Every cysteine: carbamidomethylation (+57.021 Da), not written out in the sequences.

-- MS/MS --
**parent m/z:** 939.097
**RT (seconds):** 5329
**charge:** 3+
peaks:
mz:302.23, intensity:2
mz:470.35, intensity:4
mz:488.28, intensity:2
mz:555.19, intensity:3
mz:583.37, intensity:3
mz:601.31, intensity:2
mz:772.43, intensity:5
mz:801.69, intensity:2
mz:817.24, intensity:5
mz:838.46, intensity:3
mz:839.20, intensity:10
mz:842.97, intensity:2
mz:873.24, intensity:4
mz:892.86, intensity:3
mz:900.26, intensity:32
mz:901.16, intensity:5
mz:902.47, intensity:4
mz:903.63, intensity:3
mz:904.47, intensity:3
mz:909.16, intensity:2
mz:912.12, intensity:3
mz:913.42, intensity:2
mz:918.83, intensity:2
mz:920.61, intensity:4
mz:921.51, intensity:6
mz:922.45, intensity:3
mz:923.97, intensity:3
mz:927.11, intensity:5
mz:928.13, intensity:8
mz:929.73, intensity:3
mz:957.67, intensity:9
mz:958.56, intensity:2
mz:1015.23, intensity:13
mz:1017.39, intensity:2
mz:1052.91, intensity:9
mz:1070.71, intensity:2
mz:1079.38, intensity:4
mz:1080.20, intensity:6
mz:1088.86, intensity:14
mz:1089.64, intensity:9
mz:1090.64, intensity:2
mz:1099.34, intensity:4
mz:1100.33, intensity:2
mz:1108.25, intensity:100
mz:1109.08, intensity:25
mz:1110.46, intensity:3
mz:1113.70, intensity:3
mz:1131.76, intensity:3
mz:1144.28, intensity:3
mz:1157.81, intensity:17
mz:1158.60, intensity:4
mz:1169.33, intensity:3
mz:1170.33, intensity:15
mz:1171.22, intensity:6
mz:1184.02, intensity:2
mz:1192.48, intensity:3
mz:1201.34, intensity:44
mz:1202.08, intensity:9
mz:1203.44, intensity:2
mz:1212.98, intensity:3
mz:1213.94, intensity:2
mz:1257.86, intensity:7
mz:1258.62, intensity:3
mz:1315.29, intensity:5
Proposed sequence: WDISVGEDDPEEVEQVKEQHYQR
Est. probability: 0.90
Mods: none | Calculated mass: 2814.2733 Da | Intensity explained: 51% | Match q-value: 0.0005 | Precursor neutral mass: 2814.269 Da | Order taken from the database: G6-E7, P10-R23
Peak assignments: 900.26 y14^2; 957.67 y15^2; 1015.23 y16^2; 1108.25 y18^2; 1157.81 y19^2; 1201.34 y20^2; 839.20 y21^3; 1315.29 y22^2; 601.31 b5; 902.47 b8; 1017.39 b9; 583.37 b5-H2O

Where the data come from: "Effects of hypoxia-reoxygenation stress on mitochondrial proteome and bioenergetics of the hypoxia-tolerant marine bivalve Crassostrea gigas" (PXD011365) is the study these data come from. The biological source of the sample is Magallana gigas. Sample conditions: material: gill mitochondria; extract: phosphoprotein-enriched mitochondrial proteins. The enzyme used for digestion was trypsin. Fragmented using CID. Fragment m/z values are accurate only to about 0.5.